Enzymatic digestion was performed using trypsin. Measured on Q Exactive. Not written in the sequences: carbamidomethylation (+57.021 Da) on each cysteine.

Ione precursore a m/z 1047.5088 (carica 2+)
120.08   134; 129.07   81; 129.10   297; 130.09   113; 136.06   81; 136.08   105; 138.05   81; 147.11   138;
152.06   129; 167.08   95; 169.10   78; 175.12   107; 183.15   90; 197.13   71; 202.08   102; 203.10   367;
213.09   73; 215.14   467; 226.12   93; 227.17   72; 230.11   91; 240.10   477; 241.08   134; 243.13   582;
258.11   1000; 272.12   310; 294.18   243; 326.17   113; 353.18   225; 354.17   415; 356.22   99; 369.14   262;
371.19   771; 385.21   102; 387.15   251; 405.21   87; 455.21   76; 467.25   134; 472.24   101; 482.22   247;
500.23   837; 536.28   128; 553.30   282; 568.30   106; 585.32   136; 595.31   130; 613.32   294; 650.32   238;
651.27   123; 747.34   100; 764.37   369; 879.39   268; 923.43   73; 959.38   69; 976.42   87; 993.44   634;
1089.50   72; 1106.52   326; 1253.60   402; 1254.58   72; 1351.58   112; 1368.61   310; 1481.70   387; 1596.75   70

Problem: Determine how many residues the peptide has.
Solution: Residue count: 17.

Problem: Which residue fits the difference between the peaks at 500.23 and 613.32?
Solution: The spacing comes out at 113.09. That corresponds to leucine or isoleucine (L/I), residue mass 113.08.

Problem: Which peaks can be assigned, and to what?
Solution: 147.11 -> y1 | 294.18 -> y2 | 536.28 -> y4 | 650.32 -> y5 | 764.37 -> y6 | 879.39 -> y7 | 993.44 -> y8 | 1106.52 -> y9 | 1253.60 -> y10 | 1368.61 -> y11 | 1481.70 -> y12 | 243.13 -> b2 | 371.19 -> b3 | 500.23 -> b4 | 613.32 -> b5 | 129.10 -> y1-H2O | 130.09 -> y1-NH3 | 405.21 -> y3-NH3 | 747.34 -> y6-NH3 | 976.42 -> y8-NH3 | 1089.50 -> y9-NH3 | 1351.58 -> y11-NH3 | 353.18 -> b3-H2O | 354.17 -> b3-NH3 | 482.22 -> b4-H2O | 595.31 -> b5-H2O | 215.14 -> a2 | 472.24 -> a4 | 585.32 -> a5 | 227.17 -> int IL | 230.11 -> int EQ-CO | 240.10 -> int EQ-H2O | 258.11 -> int EQ | 356.22 -> int EIL | 369.14 -> int EQE-H2O | 387.15 -> int EQE | 120.08 -> imm. F

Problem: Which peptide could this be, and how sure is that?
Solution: LEQEILDFINDNNNQFK, 99%

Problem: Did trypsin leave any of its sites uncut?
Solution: Zero.

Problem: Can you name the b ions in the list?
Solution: b2, b3, b4 and b5.

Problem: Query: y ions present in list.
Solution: y1, y2, y4, y5, y6, y7, y8, y9, y10, y11 and y12.

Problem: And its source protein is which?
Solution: R3H domain-containing protein 2 (R3hdm2, Q80TM6), residues 175 to 191.